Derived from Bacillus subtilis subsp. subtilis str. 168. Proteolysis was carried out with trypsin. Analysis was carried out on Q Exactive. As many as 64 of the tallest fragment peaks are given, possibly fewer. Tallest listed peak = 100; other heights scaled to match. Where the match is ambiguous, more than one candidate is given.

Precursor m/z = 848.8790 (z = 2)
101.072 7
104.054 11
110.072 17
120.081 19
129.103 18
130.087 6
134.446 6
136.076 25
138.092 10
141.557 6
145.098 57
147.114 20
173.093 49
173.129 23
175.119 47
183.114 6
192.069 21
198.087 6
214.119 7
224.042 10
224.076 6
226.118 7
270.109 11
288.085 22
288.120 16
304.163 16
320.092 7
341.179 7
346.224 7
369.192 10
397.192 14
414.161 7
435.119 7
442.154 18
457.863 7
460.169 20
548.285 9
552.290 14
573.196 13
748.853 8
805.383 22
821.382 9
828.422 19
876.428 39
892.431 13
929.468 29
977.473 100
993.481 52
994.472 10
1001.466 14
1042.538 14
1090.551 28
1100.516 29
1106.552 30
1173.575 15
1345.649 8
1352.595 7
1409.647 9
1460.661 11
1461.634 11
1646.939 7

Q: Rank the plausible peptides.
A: TADGDM[Oxidation]ITAEQMLER, strong, 85% or TADGDMITAEQM[Oxidation]LER, very weak, 10%

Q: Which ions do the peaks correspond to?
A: y8 at 977.473; a2 at 145.098; b2 at 173.093; y1 at 175.119; y7 at 876.428; y9 at 1090.551; y6 at 805.383; internal DGD at 288.085; b5 at 460.169; b5-H2O at 442.154; y2 at 304.163; b3 at 288.120; imm M at 104.054; b3-H2O at 270.109; y4 at 548.285; y12 at 1409.647; y12-CH4SO at 1345.649; internal GDM[Oxidation] at 320.092; internal DGDM[Oxidation] at 435.119; imm Q at 101.072

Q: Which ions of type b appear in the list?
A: b2, b3 and b5.

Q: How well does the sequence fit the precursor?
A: Calc. m/z 848.8795, error -0.6 ppm.